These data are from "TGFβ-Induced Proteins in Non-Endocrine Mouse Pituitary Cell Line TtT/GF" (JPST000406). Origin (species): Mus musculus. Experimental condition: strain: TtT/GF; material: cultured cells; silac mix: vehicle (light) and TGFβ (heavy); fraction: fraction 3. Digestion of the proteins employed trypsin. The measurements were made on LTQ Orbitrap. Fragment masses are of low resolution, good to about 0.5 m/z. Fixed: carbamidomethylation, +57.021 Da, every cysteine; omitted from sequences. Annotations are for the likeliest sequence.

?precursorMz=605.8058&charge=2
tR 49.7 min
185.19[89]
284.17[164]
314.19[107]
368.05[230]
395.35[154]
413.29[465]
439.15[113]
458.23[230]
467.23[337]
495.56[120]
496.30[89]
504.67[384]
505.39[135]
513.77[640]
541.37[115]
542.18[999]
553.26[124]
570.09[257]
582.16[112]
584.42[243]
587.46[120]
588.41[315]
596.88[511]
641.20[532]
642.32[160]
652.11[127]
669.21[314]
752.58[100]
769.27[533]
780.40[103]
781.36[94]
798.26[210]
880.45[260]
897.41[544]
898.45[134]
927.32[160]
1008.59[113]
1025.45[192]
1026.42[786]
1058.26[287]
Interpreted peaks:
  284.17 y2
  413.29 y3
  542.18 y4
  641.20 y5
  769.27 y6
  897.41 y7
  1026.42 y8
  513.77 y8 2+
  314.19 b3
  570.09 b5
  669.21 b6
  798.26 b7
  927.32 b8
  1058.26 b9
  596.88 parent-H2O 2+
  642.32 y5 isotope
  898.45 y7 isotope
Candidate: ALEQQVEEMK[Label:13C(6)]
Confidence in the match: almost certain
Runners-up: none found
Modifications: a heavy SILAC label on K10 | Molecular formula: C44[13C]6H85N13O19S | Monoisotopic mass: 1209.6007 Da | Error: -3.0 ppm | Explained intensity: 64% | Bond coverage: 8 of 9 | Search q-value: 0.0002 | Organism: Mus musculus | Measured neutral mass: 1209.597 Da | Order taken from the database: A1-L2